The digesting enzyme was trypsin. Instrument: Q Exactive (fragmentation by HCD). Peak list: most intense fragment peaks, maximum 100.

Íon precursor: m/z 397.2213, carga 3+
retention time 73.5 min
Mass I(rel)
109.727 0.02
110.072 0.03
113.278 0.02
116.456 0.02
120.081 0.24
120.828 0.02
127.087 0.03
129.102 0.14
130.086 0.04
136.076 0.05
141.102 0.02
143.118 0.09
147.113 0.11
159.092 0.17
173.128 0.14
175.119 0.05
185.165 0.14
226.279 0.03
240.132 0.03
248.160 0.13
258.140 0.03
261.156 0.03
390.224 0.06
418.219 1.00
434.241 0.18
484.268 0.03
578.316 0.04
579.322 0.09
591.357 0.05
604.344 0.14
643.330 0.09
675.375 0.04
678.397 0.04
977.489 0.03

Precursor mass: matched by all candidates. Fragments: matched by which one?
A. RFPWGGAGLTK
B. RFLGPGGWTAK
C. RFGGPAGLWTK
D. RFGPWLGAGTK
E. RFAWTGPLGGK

C

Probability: 99%
Explained peaks:
147.113 y1
248.160 y2
434.241 y3
604.344 y5
675.375 y6
418.219 b4
258.140 b5++
643.330 b7
129.102 y1-H2O
130.086 y1-NH3
390.224 a4
120.081 Imm-F
159.092 Imm-W